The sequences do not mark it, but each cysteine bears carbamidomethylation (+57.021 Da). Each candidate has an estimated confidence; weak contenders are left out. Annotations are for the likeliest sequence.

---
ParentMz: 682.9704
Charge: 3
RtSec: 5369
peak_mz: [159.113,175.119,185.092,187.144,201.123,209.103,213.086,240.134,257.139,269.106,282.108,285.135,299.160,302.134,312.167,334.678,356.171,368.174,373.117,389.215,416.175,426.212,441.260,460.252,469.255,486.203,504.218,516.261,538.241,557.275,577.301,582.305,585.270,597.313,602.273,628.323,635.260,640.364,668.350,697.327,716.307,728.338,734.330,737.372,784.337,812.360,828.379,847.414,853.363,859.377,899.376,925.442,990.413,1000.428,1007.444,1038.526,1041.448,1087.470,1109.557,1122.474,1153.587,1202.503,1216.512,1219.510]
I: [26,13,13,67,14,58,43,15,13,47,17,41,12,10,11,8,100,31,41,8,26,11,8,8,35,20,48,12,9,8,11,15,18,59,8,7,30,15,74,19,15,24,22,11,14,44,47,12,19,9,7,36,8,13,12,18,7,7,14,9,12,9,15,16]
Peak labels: internal PD-CO = 185.092 | b(2) = 209.103 | internal PD = 213.086 | internal HF-CO = 257.139 | internal MH = 269.106 | internal HF = 285.135 | b(5) 2+ = 299.160 | b(6) 2+ = 334.678 | b(3) = 356.171 | internal VMH = 368.174 | internal CPD = 373.117 | internal FLQ = 389.215 | internal MHF = 416.175 | a(4) = 441.260 | internal FLQA = 460.252 | b(4) = 469.255 | y(4)-H2O = 486.203 | y(4) = 504.218 | internal PDCLV = 585.270 | b(5) = 597.313 | y(5) = 635.260 | b(6) = 668.350 | y(6)-H2O = 716.307 | y(6) = 734.330 | b(7) = 828.379 | y(7) = 847.414 | b(8) = 925.442 | y(8)-NH3 = 990.413 | y(8) = 1007.444 | y(9) = 1122.474 | y(10)-NH3 = 1202.503 | y(10) = 1219.510
Best match: AHFLQACPDCLVMHFSN
Match confidence: high
Modifications: only the fixed ones | Molecular formula: C89H131N25O25S3 | From protein: Saxitoxin and tetrodotoxin-binding protein 1 (LOC106611802, A0A1S3SU51) | Species: Salmo salar | Order not fixed by the main ion series: A1-H2, H14-N17

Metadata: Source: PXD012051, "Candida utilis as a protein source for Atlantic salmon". Sample source (organism): Salmo salar. Conditions of this sample: material: blood plasma. Protease used: trypsin. Acquisition instrument: Q Exactive.